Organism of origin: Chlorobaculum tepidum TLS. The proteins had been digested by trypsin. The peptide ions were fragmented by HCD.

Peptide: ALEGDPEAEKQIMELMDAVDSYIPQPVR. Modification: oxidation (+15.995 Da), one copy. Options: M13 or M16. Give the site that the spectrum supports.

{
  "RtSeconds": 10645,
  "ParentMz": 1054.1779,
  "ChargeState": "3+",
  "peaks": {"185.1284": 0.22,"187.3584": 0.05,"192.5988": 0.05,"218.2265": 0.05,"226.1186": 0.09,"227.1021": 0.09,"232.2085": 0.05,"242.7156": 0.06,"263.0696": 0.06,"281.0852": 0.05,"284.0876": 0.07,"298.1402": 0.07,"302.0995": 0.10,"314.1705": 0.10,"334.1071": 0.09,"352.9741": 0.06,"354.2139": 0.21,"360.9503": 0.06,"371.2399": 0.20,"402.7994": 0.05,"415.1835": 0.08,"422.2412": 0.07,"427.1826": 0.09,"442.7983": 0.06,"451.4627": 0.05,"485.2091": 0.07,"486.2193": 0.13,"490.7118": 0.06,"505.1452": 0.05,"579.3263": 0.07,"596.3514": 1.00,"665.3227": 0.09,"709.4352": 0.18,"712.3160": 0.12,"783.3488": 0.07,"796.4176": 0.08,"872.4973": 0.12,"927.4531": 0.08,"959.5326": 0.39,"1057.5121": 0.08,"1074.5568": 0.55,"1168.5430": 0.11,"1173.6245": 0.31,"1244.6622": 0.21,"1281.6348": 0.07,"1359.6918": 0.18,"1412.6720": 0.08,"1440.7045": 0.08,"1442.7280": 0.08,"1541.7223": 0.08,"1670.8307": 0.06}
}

The modified residue is M16: ALEGDPEAEKQIMELM[+15.9949]DAVDSYIPQPVR. Evidence: b13 at 1412.6720 and b14 at 1541.7223. Fits M16. Does not fit M13.

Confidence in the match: very strong, 98%
Ions assigned: y5 596.3514, y9 1074.5568, y8 959.5326, y10 1173.6245, b2 185.1284, y3-NH3 354.2139, y11 1244.6622, y3 371.2399, y12 1359.6918, y6 709.4352, b5 486.2193, y7 872.4973, b7 712.3160, b11 1168.5430, int(EGD) 302.0995, b3 314.1705, int(M[+15.9949]DA) 334.1071, int(PE) 227.1021, int(PEAE) 427.1826, int(PQ) 226.1186, b13 1412.6720, b14 1541.7223, y13-CH4SO 1442.7280, int(LEGD) 415.1835, y5-NH3 579.3263, b8 783.3488, int(PEA) 298.1402, b12 1281.6348, int(PQPV) 422.2412, int(EGD-H2O) 284.0876, int(M[+15.9949]D) 263.0696